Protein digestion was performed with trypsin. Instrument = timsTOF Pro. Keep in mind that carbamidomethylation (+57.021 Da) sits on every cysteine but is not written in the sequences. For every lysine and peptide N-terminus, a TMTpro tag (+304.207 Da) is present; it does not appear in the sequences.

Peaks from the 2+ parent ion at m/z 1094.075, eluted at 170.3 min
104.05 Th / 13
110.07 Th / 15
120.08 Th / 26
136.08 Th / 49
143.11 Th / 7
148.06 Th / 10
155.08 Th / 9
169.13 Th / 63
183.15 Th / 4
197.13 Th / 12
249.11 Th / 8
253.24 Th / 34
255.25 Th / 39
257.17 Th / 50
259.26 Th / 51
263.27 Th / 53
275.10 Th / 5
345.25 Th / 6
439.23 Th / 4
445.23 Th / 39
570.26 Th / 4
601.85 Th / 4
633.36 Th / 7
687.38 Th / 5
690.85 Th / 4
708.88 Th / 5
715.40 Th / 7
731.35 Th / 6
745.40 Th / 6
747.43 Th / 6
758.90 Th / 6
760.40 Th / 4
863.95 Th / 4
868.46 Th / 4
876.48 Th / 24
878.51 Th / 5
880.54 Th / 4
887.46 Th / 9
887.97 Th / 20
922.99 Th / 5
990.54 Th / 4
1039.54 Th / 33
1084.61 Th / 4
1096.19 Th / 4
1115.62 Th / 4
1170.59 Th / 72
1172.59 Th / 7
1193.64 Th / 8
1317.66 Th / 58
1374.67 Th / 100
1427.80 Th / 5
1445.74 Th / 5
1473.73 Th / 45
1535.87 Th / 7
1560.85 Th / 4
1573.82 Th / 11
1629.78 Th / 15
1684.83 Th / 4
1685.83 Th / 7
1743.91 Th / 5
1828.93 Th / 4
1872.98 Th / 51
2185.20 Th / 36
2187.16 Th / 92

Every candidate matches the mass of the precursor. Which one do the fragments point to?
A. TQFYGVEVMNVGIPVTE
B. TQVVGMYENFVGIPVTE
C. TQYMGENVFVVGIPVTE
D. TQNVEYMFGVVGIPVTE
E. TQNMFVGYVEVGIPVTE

Candidate D, TQNVEYMFGVVGIPVTE. Series b and y, matched ions: 4 for A, 4 for B, 5 for C, 10 for D and 4 for E.

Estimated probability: 0.99
What each peak is:
- b9, 1374.67
- b7, 1170.59
- b8, 1317.66
- immonium Y, 136.08
- b10, 1473.73
- y4, 445.23
- b6, 1039.54
- immonium F, 120.08
- b5, 876.48
- immonium M, 104.05
- y1, 148.06
- y2, 249.11
- b4, 747.43
- a10, 1445.74